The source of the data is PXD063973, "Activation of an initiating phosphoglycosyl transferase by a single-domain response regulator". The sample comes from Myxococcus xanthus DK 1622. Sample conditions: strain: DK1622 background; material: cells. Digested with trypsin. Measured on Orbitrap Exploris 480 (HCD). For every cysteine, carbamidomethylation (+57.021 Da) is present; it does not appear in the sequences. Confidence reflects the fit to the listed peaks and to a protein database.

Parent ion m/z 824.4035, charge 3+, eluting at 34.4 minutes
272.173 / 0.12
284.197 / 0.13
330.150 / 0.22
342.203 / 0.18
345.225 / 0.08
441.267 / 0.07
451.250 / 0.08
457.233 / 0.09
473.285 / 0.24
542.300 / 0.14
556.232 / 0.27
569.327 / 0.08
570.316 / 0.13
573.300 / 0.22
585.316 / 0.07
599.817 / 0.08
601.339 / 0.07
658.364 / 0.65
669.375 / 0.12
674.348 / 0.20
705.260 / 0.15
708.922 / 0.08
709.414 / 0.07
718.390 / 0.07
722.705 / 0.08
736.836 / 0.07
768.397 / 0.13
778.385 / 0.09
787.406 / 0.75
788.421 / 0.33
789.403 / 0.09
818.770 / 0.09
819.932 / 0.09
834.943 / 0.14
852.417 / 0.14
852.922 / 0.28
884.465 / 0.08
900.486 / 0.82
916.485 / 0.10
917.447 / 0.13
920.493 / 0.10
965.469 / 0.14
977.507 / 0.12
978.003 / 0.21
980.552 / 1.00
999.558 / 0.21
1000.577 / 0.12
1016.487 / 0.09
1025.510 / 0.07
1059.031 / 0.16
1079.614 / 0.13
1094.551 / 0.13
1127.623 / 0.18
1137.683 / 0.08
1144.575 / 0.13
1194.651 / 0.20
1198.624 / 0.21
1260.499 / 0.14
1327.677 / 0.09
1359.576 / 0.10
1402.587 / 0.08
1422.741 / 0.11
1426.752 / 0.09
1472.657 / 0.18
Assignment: VLPMTPEPGDCFGAVLEGQGAGLR (90%)
Modifications: only the fixed ones
Formula: C107H171N29O34S2
Calculated mass: 2470.1985 Da
Precursor mass error: -4.0 ppm
Matched intensity: 41%
Backbone bonds with an ion: 10 of 23
Source protein: Malto-oligosyltrehalose trehalohydrolase (treZ, Q1DEW3)
Residues: 55-78
Observed mass: 2470.189 Da
Annotation:
int AVL 284.197
int PMT 330.150
int VLE 342.203
y3+ 345.225
y5+ 473.285
b5+ 542.300
y6+ 601.339
y7+ 658.364
b7+ 768.397
y8+ 787.406
y17++ 852.417
y17++ M+1 852.922
y9+ 900.486
y19++ 965.469
y10+ 999.558
y12+ 1127.623
b14+ 1472.657